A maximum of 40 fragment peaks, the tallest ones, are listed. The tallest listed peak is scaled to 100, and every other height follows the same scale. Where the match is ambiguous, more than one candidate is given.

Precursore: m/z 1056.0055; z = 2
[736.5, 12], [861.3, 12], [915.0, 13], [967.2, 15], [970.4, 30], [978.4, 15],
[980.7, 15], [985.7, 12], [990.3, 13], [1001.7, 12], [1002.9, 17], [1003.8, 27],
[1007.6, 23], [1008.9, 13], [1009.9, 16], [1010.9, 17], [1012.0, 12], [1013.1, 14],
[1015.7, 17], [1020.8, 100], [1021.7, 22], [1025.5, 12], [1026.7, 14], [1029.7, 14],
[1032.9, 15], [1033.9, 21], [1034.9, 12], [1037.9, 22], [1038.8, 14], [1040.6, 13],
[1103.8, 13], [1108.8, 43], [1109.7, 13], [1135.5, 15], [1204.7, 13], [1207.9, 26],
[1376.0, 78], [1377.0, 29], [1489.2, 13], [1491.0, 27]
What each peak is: 980.7 -> y7, 1108.8 -> y8, 1207.9 -> y9, 1376.0 -> y11, 1491.0 -> y12, 970.4 -> y16^2, 1020.8 -> y17^2, 736.5 -> b7, 1003.8 -> b10, 985.7 -> b10-H2O, 1109.7 -> y8 iso1, 1377.0 -> y11 iso1
Hits:
1. ATIGDYDPAVQDDYLLWR (strong)
PTMs: none; Theoretical neutral mass: 2110.0007 Da; Mass error: -2.0 ppm; Explained intensity: 49%; Backbone bonds with an ion: 7 of 17; Observed mass: 2109.996 Da; Order not shown by the fragments: I3-Y6, P8-A9, D12-R18

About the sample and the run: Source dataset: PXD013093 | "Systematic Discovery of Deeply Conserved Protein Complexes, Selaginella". The sample material stems from Selaginella moellendorffii. Recorded for this sample: run type: fraction series; material: green tissue; extract: native protein extract, size exclusion chromatography; fraction: SEC fraction 26. Enzymatic digestion was performed using trypsin. These spectra were measured on Orbitrap Fusion Lumos. The fragment scans are low resolution (about ±0.5 m/z).